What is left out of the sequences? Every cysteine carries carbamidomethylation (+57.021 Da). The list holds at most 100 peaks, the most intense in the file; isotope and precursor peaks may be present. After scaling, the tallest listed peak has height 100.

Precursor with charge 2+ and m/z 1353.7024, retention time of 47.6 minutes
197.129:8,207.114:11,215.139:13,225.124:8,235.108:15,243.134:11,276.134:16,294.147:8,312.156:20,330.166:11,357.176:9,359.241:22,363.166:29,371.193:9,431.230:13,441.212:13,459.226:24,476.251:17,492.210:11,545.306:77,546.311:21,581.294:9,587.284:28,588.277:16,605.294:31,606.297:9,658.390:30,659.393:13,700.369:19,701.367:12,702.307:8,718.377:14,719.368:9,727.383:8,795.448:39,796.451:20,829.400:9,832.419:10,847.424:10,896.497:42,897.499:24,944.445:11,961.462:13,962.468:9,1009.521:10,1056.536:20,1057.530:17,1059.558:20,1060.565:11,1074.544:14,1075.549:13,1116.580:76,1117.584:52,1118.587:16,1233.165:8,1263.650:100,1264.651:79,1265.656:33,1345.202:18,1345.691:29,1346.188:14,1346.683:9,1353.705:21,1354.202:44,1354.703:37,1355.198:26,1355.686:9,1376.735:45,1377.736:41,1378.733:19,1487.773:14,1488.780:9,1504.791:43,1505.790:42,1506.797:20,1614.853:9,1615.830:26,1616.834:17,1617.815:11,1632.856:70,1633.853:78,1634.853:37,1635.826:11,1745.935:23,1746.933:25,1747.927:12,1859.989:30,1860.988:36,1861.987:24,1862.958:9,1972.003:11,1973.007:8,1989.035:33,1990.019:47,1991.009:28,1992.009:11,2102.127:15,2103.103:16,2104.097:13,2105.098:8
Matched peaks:
359.241  y3
545.306  y5
658.390  y6
795.448  y7
896.497  y8
1059.558  y9
1116.580  y10
1263.650  y11
1376.735  y12
1504.791  y13
1632.856  y14
1745.935  y15
1859.989  y16
1989.035  y17
243.134  b2
330.166  b3
605.294  b5
718.377  b6
847.424  b7
961.462  b8
1074.544  b9
1487.773  y13-NH3
1614.853  y14-H2O
1615.830  y14-NH3
1972.003  y17-NH3
225.124  b2-H2O
312.156  b3-H2O
459.226  b4-H2O
587.284  b5-H2O
700.369  b6-H2O
944.445  b8-NH3
1056.536  b9-H2O
215.139  a2
1353.705  precursor²⁺
207.114  internal SF-CO
235.108  internal SF
276.134  internal FQ
357.176  internal IEN
363.166  internal SFQ
371.193  internal QIE
476.251  internal ISFQ
546.311  y5+i
606.297  b5+i
659.393  y6+i
701.367  b6-H2O+i
796.451  y7+i
897.499  y8+i
962.468  b8+i
1057.530  b9-H2O+i
1060.565  y9+i
1075.549  b9+i
1117.584  y10+i
1118.587  y10+2i
1264.651  y11+i
1265.656  y11+2i
1354.202  precursor²⁺+i
1354.703  precursor²⁺+2i
1355.198  precursor²⁺+3i
1377.736  y12+i
1378.733  y12+2i
1488.780  y13-NH3+i
1505.790  y13+i
1506.797  y13+2i
1616.834  y14-NH3+i
1633.853  y14+i
1634.853  y14+2i
1746.933  y15+i
1747.927  y15+2i
1860.988  y16+i
1861.987  y16+2i
1973.007  y17-NH3+i
Sequence: EISFQIENIQQIFGYTHIGEALR
Assignment confidence: high, 99%
Modified residues: none
Chemical formula: C123H188N32O37
Calculated mass: 2705.3813 Da
Matched intensity: 83%
Cleavages seen: 17 of 22
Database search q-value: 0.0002
Neutral mass: 2705.390 Da

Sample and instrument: The sample was obtained from Sus scrofa domesticus. Conditions of this sample: material: decellularized heart extracellular matrix hydrogel. Enzymatic digestion was performed using trypsin. Recorded with HCD fragmentation (instrument: Q Exactive HF).